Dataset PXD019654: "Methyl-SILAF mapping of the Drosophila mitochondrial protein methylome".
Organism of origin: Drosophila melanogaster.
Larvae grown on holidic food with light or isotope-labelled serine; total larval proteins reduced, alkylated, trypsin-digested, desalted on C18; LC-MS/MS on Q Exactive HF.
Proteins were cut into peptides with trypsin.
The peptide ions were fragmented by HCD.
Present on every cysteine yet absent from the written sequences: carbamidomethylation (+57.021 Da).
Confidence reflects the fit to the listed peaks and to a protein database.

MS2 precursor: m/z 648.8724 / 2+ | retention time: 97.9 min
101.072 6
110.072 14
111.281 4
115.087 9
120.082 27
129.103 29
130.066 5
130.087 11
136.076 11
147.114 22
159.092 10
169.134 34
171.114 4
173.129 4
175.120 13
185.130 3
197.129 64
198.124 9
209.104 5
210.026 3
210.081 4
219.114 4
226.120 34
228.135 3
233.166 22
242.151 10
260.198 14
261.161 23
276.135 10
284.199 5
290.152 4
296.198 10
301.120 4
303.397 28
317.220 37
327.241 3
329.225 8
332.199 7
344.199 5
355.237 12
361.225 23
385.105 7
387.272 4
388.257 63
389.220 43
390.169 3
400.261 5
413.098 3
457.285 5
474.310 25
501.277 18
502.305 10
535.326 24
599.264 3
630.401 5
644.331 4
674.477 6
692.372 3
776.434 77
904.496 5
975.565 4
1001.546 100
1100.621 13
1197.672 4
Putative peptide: VPVPQPYEVIR
Match confidence: 99%
Molecular formula: C61H97N15O16 | Calculated mass: 1295.7238 Da | Bond coverage: 7 of 10 | Order taken from the database: P6-E8, V9-I10
Peak annotations:
m/z 101.072: imm. Q
m/z 136.076: imm. Y
m/z 169.134: a2
m/z 175.120: y1
m/z 197.129: b2
m/z 296.198: b3
m/z 387.272: y3
m/z 390.169: int PYE
m/z 501.277: y8++
m/z 776.434: y6
m/z 904.496: y7
m/z 1001.546: y8
m/z 1100.621: y9
m/z 1197.672: y10